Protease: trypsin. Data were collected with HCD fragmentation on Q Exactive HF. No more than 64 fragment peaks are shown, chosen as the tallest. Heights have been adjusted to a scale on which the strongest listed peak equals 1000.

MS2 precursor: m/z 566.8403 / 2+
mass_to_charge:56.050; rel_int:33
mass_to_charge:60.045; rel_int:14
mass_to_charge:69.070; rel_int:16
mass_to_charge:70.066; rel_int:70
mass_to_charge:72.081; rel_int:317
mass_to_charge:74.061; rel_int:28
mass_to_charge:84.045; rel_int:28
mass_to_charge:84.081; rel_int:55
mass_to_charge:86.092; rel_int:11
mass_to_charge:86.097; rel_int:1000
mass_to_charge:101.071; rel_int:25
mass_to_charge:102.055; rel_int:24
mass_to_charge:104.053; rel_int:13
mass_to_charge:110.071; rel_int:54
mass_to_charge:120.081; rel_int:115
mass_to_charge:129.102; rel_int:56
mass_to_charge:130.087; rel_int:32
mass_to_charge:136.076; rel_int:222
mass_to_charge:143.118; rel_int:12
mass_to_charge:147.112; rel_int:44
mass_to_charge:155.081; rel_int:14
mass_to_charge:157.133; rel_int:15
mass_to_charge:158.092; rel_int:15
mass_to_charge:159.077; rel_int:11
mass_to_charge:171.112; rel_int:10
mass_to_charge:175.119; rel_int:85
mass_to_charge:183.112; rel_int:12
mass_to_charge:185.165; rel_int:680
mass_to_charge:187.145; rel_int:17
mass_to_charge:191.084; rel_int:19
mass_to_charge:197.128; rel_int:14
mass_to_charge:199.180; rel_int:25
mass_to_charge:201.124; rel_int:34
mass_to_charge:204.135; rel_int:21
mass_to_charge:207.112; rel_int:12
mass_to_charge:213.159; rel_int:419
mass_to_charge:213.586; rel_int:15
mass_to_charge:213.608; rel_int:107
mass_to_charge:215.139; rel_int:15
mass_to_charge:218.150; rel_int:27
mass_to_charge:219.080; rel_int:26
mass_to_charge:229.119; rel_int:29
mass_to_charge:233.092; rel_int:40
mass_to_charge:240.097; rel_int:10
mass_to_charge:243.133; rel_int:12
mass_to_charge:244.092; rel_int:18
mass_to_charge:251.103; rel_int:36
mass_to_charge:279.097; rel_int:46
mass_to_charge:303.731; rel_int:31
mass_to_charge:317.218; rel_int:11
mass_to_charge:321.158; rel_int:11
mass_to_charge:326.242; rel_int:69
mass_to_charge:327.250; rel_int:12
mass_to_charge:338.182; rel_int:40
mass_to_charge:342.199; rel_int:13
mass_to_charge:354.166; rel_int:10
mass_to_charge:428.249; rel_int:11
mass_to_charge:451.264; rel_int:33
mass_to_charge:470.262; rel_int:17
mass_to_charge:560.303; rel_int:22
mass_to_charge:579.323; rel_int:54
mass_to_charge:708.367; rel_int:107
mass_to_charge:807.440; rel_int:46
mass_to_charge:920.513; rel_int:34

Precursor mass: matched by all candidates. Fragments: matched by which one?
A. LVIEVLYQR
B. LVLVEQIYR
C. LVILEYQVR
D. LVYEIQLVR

B, peptide LVLVEQIYR. Per candidate, the matched b and y ions number 6 for A, 9 for B, 5 for C and 3 for D.

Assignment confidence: near certain
Assigned peaks:
- 72.081: V immonium
- 84.045: E-18 immonium
- 86.097: L/I immonium
- 101.071: Q immonium
- 102.055: E immonium
- 136.076: Y immonium
- 158.092: y1-17
- 175.119: y1
- 185.165: a2
- 201.124: int VE-28
- 213.159: b2
- 229.119: int VE
- 321.158: y2-17
- 326.242: b3
- 338.182: y2
- 342.199: int LVE
- 451.264: y3
- 470.262: int LVEQ
- 579.323: y4
- 708.367: y5
- 807.440: y6
- 920.513: y7